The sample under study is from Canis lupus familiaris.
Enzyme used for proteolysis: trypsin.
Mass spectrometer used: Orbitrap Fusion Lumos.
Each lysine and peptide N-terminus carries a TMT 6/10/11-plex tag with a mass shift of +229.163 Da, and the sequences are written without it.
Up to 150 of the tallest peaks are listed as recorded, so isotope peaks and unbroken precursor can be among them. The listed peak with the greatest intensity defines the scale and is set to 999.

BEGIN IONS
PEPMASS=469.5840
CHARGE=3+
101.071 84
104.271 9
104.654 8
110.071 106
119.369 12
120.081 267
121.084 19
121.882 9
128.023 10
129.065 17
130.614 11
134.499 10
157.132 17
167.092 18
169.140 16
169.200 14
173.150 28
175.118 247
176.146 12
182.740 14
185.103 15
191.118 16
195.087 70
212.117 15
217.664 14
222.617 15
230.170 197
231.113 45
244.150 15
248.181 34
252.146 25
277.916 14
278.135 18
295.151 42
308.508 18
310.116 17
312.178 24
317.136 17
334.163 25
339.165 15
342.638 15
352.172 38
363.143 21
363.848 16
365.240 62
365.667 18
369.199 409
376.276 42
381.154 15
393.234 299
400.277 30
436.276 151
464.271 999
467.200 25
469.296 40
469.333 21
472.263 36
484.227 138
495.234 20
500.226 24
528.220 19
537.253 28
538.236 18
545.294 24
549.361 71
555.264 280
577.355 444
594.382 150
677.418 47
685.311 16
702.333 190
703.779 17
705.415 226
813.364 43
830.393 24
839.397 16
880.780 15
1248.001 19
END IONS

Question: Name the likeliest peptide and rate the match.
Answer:
1) YALQFADGHR 0.99

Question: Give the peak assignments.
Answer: y1 at 175.118 | y2 at 312.178 | y3 at 369.199 | y3^2+ at 185.103 | y4 at 484.227 | y5 at 555.264 | y5^2+ at 278.135 | y6 at 702.333 | y7 at 830.393 | b1 at 393.234 | b2 at 464.271 | b3 at 577.355 | b4 at 705.415 | y2-NH3 at 295.151 | y3-NH3 at 352.172 | y4-NH3 at 467.200 | y5-H2O at 537.253 | y5-NH3 at 538.236 | y6-NH3 at 685.311 | y7-NH3 at 813.364 | a1 at 365.240 | a2 at 436.276 | a3 at 549.361 | a4 at 677.418 | internal GH-CO at 167.092 | internal GH at 195.087 | internal DGH at 310.116 | internal ADGH at 381.154 | immonium Q at 101.071 | immonium H at 110.071 | immonium F at 120.081 | tag ion at 230.170 | immonium F isotope at 121.084

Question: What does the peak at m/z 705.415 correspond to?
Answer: m/z: 705.415 | Ion: b4 | Description: the first 4 residues (YALQ), charge 1+

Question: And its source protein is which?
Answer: Engulfment and cell motility 3 (ELMO3, A0A8P0P7B2), residues 184 to 193.

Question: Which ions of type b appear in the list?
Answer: b1, b2, b3 and b4.